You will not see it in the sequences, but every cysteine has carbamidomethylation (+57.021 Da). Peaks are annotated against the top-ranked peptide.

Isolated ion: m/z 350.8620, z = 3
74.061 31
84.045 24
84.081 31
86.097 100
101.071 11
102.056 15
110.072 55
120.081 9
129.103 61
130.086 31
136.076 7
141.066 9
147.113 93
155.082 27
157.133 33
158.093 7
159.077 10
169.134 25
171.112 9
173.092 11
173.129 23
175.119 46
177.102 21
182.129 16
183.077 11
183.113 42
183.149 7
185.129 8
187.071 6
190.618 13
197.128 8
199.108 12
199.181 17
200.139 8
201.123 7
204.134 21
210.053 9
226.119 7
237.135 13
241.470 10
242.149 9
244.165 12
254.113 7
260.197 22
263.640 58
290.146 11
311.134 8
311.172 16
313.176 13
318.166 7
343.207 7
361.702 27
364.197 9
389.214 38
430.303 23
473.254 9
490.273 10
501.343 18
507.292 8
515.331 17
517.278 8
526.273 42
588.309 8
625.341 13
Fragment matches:
m/z 263.640: y4 2+
m/z 110.072: immonium H
m/z 175.119: y1
m/z 526.273: y4
m/z 389.214: y3
m/z 74.061: immonium T
m/z 361.702: y6 2+
m/z 84.045: immonium Q-NH3
m/z 311.172: b3-H2O
m/z 625.341: y5
m/z 313.176: y5 2+
m/z 290.146: y2
m/z 101.071: a1
m/z 241.470: y6 3+
m/z 200.139: a2
m/z 507.292: b5-H2O
m/z 158.093: y1-NH3
Assignment: QVTPVHVDR
Confidence: confident, 99%
Mods: none; Elemental formula: C45H75N15O14; Precursor error: +2.3 ppm; Explained intensity: 32%; Bonds covered: 6 of 8; Source protein: GOST seven transmembrane domain-containing protein (C52B9.4, Q22938); Location: 144-152; Measured neutral mass: 1049.564 Da; Residues the ladder does not order: Q1-T3

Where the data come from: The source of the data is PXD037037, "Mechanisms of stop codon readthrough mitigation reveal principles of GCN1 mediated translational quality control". The study covers Caenorhabditis elegans and Homo sapiens. Proteolysis: trypsin. Precursors were fragmented using HCD; instrument: Q Exactive HF.